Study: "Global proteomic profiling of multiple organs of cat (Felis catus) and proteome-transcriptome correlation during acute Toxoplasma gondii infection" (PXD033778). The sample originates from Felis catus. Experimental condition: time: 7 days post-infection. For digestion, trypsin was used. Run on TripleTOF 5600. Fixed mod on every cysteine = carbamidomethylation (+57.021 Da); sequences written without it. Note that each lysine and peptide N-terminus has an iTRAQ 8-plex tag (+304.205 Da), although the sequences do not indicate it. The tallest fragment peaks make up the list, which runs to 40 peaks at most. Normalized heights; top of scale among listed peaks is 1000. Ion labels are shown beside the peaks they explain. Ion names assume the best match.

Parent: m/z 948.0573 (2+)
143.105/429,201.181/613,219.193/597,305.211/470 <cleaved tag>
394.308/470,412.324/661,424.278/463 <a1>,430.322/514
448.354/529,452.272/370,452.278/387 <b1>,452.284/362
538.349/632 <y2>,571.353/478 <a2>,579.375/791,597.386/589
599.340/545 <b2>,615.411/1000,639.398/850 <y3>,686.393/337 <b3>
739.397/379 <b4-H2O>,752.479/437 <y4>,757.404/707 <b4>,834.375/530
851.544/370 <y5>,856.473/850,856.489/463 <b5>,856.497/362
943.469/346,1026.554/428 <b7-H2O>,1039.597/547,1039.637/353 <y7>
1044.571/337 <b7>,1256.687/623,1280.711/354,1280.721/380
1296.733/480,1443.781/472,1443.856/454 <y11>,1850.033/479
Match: FFSAVSTVLTSK, very strong, 99%
Modifications: only the fixed ones | Chemical formula: C74[13C]14H143N19[15N]2O24 | Theoretical neutral mass: 1894.1025 Da | Matched intensity: 40%